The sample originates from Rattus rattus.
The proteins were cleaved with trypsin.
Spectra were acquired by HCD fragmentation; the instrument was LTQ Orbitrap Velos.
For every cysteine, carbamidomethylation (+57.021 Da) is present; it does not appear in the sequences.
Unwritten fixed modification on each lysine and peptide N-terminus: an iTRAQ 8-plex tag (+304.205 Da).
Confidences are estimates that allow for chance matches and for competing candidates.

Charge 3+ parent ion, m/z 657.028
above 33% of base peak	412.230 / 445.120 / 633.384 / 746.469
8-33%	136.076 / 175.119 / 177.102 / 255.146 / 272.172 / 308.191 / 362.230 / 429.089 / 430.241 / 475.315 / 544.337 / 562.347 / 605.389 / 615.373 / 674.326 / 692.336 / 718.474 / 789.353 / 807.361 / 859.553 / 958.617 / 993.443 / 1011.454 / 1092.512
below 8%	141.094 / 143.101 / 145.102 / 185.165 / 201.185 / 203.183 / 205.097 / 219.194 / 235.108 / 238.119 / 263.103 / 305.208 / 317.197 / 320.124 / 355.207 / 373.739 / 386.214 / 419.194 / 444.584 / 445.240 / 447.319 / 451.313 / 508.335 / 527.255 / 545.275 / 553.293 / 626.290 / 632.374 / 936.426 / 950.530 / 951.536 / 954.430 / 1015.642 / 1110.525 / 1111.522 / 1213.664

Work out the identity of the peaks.
175.119	y1 +R
272.172	y2 +P
430.241	y4 +GT
545.275	y5 +D
692.336	y6 +F
807.361	y7 +D
954.430	y8 +F
1011.454	y9 +G
1110.525	y10 +V
362.230	b1 +G
475.315	b2 +I
562.347	b3 +S
633.384	b4 +A
746.469	b5 +L
859.553	b6 +I
958.617	b7 +V
1015.642	b8 +G
255.146	y2-17
355.207	y3-18
412.230	y4-18
527.255	y5-18
674.326	y6-18
789.353	y7-18
936.426	y8-18
993.443	y9-18
1092.512	y10-18
544.337	b3-18
615.373	b4-18
447.319	a2
605.389	a4
718.474	a5
177.102	internal GF-28
205.097	internal GF
235.108	internal FD-28
263.103	internal FD
320.124	internal GFD
419.194	internal VGFD
305.208	whole tag
1111.522	y10 13C

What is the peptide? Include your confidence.
GISALIVGFDFDGTPR, probability 0.99